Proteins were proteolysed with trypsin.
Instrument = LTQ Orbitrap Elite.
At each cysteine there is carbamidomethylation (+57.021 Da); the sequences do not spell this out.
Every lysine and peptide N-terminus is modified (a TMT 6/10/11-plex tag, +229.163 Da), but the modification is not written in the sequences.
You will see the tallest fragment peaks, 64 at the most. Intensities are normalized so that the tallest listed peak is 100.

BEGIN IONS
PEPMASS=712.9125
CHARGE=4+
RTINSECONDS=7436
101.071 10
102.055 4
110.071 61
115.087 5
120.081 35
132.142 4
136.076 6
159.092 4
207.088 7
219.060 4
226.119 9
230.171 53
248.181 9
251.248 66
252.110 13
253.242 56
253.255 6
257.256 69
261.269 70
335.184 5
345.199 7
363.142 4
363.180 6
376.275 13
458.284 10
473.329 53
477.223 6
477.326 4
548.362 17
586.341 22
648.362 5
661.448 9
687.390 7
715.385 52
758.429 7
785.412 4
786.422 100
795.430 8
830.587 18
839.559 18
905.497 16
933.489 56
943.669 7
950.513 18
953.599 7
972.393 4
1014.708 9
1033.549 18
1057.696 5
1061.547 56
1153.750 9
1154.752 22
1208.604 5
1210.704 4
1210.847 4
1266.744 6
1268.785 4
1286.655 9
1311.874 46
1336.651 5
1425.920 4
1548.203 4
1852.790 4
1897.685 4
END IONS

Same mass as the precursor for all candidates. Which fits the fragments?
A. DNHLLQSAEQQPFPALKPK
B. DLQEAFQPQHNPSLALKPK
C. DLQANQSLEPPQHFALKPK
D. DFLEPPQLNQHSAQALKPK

B, peptide DLQEAFQPQHNPSLALKPK. Count the b and y ions that match: 7 for A, 15 for B, 8 for C and 6 for D.

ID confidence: very strong
Peak assignments:
- imm. Q, 101.071
- imm. E, 102.055
- imm. H, 110.071
- imm. F, 120.081
- int QP, 226.119
- tag ion, 230.171
- int HN, 252.110
- b1, 345.199
- int PQH, 363.180
- y1, 376.275
- b2, 458.284
- y2, 473.329
- int PQHN, 477.223
- b3, 586.341
- a4, 687.390
- b4, 715.385
- a5, 758.429
- b5, 786.422
- y3, 830.587
- int PSLALK, 839.559
- a6, 905.497
- b6, 933.489
- y4, 943.669
- y5, 1014.708
- a7, 1033.549
- b7, 1061.547
- b9, 1286.655
- y8, 1311.874
- y9, 1425.920